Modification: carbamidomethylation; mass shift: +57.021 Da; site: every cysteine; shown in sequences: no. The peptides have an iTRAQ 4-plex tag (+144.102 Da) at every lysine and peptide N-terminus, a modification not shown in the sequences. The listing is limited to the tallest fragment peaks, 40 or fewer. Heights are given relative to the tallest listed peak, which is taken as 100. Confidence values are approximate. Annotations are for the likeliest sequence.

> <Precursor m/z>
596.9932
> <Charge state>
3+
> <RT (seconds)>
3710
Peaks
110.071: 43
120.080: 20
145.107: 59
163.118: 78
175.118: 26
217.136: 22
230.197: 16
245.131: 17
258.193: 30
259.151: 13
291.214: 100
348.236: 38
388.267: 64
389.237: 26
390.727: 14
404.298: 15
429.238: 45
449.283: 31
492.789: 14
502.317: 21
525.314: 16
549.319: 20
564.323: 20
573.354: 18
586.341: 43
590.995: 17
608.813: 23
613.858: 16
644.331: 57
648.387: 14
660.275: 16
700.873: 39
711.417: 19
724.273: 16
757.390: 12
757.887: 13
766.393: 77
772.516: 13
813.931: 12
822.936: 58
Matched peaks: 291.214 is y(1) +K; 348.236 is y(2) +G; 449.283 is y(3) +T; 586.341 is y(4) +H; 429.238 is y(6)++ +RD; 608.813 is y(9)++ +MLD; 644.331 is y(10)++ +A; 700.873 is y(11)++ +I; 766.393 is y(12)++ +M; 258.193 is b(1) +I; 389.237 is b(2) +M; 502.317 is b(3) +I; 573.354 is b(4) +A; 757.390 is y(12)-H2O++; 757.887 is y(12)-NH3++; 230.197 is a(1); 590.995 is prec-H2O+++; 217.136 is MI-CO internal; 245.131 is MI internal; 110.071 is Imm-H; 145.107 is intact tag
Ranking: {"IMIAMLDRDHTGK": "very strong"}
Mods: only the fixed ones; Molecular formula: C71[13C]6H133N21[15N]2O21S2; Monoisotopic mass: 1787.9630 Da; Precursor mass error: -2.9 ppm; Backbone bonds with an ion: 9 of 12; Species: Homo sapiens; Observed mass: 1787.958 Da; Order not shown by the fragments: M5-D7, R8-D9

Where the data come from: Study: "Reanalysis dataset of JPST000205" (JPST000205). The biological material was derived from Homo sapiens. Digest: trypsin. Instrument used: LTQ Orbitrap Velos.